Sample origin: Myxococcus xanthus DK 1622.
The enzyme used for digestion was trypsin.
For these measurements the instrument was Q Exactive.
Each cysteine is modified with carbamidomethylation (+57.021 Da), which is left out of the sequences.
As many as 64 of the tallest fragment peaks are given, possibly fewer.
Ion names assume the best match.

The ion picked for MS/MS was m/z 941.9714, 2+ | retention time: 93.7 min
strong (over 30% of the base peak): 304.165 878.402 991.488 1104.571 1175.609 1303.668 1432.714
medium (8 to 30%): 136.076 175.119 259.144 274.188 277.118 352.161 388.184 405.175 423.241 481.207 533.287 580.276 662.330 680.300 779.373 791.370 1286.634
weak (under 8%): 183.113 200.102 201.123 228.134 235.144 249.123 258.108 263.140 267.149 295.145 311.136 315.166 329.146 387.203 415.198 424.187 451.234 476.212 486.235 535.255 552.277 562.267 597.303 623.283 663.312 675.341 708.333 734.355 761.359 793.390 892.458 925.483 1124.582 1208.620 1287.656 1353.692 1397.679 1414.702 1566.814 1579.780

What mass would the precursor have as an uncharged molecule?
In daltons, 1881.928, from (m/z − 1.00728) × 2.

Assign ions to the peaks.
y1 +R = 175.119 | y2 +V = 274.188 | y4 +CV = 533.287 | y5 +E = 662.330 | y6 +E = 791.370 | y7 +S = 878.402 | y8 +L = 991.488 | y9 +I = 1104.571 | y10 +A = 1175.609 | y11 +Q = 1303.668 | y12 +E = 1432.714 | y13 +F = 1579.780 | b3 +VGF = 304.165 | b4 +F = 451.234 | b5 +E = 580.276 | b6 +Q = 708.333 | b7 +A = 779.373 | b8 +I = 892.458 | y11-NH3 = 1286.634 | y12-H2O = 1414.702 | b5-H2O = 562.267 | b7-H2O = 761.359 | a4 = 423.241 | int. QA = 200.102 | int. FE-CO = 249.123 | int. EQ = 258.108 | int. FF-CO = 267.149 | int. FE = 277.118 | int. FF = 295.145 | int. EQA-H2O = 311.136 | int. EQA = 329.146 | int. FEQ = 405.175 | int. FFE = 424.187 | int. FEQA = 476.212 | int. GFFE = 481.207

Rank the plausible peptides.
VGFFEQAILSEECVVR (prob. 99%)
Likely interfering peptide: VTNANLSAAADNLTLEVAQHLGENTVR, 3+, precursor 941.15. Ions: b2 = 201.123 | b3 = 315.166 | y6 = 675.341 | y8 = 925.483 | y10 = 1124.582 | y14 = 1566.814